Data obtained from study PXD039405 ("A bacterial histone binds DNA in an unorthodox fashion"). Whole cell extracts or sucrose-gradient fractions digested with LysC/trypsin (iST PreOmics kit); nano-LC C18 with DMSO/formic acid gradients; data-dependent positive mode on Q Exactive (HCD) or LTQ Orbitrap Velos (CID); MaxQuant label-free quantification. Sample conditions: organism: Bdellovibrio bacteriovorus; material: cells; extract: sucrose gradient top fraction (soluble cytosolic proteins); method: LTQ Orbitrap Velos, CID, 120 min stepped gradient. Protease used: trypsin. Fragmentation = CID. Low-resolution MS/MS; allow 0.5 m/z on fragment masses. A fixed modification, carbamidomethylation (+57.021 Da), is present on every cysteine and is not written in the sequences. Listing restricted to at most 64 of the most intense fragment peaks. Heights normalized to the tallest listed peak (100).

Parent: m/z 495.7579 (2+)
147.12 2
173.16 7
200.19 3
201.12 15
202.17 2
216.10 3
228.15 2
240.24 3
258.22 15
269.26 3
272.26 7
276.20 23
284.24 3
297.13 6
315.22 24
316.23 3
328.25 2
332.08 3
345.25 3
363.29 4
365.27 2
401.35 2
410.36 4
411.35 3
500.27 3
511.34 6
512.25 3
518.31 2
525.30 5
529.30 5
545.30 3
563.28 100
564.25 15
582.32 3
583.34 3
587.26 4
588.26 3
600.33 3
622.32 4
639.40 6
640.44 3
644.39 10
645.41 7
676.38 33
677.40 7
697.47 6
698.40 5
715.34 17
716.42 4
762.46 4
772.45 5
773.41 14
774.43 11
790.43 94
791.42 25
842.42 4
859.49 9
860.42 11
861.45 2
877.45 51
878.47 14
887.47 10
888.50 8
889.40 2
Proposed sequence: ISNLTADEK
Confidence: confident
Not ruled out: none
Mods: none
Chemical formula: C41H71N11O17
Calculated monoisotopic mass: 989.5029 Da
Error: -1.7 ppm
Matched intensity: 78%
Bond coverage: 8 of 8
Neutral mass: 989.501 Da
Order taken from the database: none
Assigned peaks: y(1) = 147.12; a(2) = 173.16; b(2) = 201.12; y(2)-H2O = 258.22; y(2) = 276.20; b(3)-H2O = 297.13; b(3) = 315.22; b(4)-H2O = 410.36; b(5)-H2O = 511.34; b(5) = 529.30; y(5)-H2O = 545.30; y(5) = 563.28; y(5) 13C = 564.25; b(6)-H2O = 582.32; b(6) = 600.33; y(6) = 676.38; y(6) 13C = 677.40; b(7)-H2O = 697.47; b(7) = 715.34; b(7) 13C = 716.42; y(7)-H2O = 772.45; y(7)-NH3 = 773.41; y(7) = 790.43; y(7) 13C = 791.42; y(8)-H2O = 859.49; y(8)-NH3 = 860.42; y(8)-NH3 13C = 861.45; y(8) = 877.45; y(8) 13C = 878.47